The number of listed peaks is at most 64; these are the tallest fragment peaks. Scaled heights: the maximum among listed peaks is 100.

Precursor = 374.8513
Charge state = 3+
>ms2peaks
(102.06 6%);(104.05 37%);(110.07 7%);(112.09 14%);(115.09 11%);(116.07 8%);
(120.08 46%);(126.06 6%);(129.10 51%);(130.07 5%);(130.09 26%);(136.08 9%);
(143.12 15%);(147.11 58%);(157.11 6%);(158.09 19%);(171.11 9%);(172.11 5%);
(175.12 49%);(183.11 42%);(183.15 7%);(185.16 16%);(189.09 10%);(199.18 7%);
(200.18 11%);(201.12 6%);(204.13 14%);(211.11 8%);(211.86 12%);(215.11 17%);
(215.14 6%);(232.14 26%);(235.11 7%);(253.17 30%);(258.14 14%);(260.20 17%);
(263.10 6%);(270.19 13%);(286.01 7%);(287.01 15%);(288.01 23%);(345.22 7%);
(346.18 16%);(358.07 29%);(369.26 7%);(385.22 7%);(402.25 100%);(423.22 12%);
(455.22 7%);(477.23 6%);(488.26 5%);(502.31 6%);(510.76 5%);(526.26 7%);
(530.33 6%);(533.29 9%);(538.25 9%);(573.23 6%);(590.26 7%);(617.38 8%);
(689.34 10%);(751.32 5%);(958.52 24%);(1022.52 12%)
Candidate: KM[Oxidation]ENAMGLGR
How sure: 0.98
PTMs: oxidation on M2; Chemical formula: C44H79N15O15S2; Calculated monoisotopic mass: 1121.5321 Da; Precursor mass error: -0.1 ppm; Taxon: Bacillus subtilis; Stretches of unproven order: K1-A5
Assignments:
mz,ion
175.12,y1
232.14,y2
345.22,y3
402.25,y4
533.29,y5
590.26,b5
157.11,y1-18
158.09,y1-17
215.11,y2-17
385.22,y4-17
455.22,b4-64
526.26,b5-64
573.23,b5-17
102.06,immonium E
104.05,immonium M
112.09,immonium R-17

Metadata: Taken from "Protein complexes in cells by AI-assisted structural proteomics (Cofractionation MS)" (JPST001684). The sample was obtained from Bacillus subtilis subsp. subtilis str. 168. Sample conditions: strain: 168. Protease: trypsin. Measurements were performed with Q Exactive as the instrument.